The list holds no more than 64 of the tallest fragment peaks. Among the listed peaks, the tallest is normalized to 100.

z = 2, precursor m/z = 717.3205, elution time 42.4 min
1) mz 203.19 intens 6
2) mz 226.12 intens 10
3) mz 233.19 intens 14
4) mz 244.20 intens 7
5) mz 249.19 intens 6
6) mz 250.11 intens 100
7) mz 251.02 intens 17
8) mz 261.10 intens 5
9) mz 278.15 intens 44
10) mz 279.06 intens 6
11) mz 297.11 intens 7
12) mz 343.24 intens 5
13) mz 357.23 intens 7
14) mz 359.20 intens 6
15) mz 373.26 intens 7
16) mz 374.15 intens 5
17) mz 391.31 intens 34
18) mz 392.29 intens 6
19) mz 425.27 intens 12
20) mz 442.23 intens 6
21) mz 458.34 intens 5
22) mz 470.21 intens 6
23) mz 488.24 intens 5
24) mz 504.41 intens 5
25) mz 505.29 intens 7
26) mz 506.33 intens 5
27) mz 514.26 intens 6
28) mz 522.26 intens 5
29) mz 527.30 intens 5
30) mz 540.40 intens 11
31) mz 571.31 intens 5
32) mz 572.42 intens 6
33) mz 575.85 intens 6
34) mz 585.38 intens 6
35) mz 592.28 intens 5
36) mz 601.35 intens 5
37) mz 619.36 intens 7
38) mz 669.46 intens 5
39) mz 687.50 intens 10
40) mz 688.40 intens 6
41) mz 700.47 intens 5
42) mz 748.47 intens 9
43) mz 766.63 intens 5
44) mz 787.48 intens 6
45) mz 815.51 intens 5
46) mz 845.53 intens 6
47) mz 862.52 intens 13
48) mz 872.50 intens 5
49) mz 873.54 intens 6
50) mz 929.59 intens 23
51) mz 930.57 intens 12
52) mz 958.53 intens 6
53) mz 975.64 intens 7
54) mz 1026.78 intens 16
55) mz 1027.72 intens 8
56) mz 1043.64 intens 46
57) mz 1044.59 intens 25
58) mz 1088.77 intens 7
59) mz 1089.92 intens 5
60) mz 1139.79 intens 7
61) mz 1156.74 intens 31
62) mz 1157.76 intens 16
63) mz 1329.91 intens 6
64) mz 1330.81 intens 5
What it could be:
1. NYINGGQFDKDY	0.98
Mods: none
Formula: C64H88N16O22
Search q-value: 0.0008
Precursor neutral mass: 1432.626 Da
Peptide ends: one end was not made by the enzyme
Order not shown by the fragments: N1-Y2, D11-Y12
Fragment matches: 250.11 (a2), 1043.64 (y9), 278.15 (b2), 391.31 (b3), 1156.74 (y10), 1044.59 (y9 iso1), 929.59 (y8), 1157.76 (y10 iso1), 425.27 (y3), 930.57 (y8 iso1), 540.40 (y4), 687.50 (y5), 505.29 (b4), 619.36 (b6), 297.11 (y2), 373.26 (b3-H2O), 392.29 (b3 iso1), 601.35 (b6-H2O), 815.51 (y6), 669.46 (y5-H2O), 488.24 (b4-NH3), 261.10 (b2-NH3), 872.50 (y7)

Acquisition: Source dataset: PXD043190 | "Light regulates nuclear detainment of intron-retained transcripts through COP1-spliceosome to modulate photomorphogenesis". Sample from Arabidopsis thaliana. Conditions of this sample: genotype: DCS4 overexpression (Flag tag); treatment: immunoprecipitation bait DCS4 (Flag tag). The protease here was trypsin. Spectra were acquired by HCD fragmentation; the instrument was Orbitrap Fusion. The fragment scans are low resolution (about ±0.5 m/z).